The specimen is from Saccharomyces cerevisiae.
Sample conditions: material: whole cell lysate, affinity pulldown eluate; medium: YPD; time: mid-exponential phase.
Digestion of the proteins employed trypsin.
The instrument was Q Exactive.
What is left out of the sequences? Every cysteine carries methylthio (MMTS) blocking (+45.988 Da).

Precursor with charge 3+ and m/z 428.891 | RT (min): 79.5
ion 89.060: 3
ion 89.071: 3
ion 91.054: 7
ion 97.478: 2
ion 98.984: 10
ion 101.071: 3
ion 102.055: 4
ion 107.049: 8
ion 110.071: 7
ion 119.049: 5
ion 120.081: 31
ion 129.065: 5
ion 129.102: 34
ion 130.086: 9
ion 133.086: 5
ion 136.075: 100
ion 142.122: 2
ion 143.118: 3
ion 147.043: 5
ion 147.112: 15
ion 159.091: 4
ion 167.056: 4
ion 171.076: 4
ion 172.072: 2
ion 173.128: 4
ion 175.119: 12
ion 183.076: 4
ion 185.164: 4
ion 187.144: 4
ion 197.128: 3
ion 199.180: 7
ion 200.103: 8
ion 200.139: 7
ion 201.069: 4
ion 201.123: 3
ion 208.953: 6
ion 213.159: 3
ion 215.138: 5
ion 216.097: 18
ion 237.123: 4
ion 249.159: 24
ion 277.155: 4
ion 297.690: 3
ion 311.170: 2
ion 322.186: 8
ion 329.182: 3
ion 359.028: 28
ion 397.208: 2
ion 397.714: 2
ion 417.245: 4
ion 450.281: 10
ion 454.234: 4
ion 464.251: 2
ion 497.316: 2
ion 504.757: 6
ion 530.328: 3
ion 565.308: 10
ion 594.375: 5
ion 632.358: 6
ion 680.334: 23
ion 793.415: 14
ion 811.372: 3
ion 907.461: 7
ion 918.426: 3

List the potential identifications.
1. YLTNIDDKFR - 99%

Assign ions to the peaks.
120.08 = immonium F; 136.08 = immonium Y; 175.12 = y1+; 187.14 = internal-LT-CO; 197.13 = internal-LT-H2O; 215.14 = internal-LT; 216.10 = internal-TN; 249.16 = a2+; 277.16 = b2+; 311.17 = internal-LTN-H2O; 322.19 = y2+; 329.18 = internal-LTN; 397.21 = y6++; 450.28 = y3+; 454.23 = y7++; 504.76 = y8++; 565.31 = y4+; 680.33 = y5+; 793.42 = y6+; 907.46 = y7+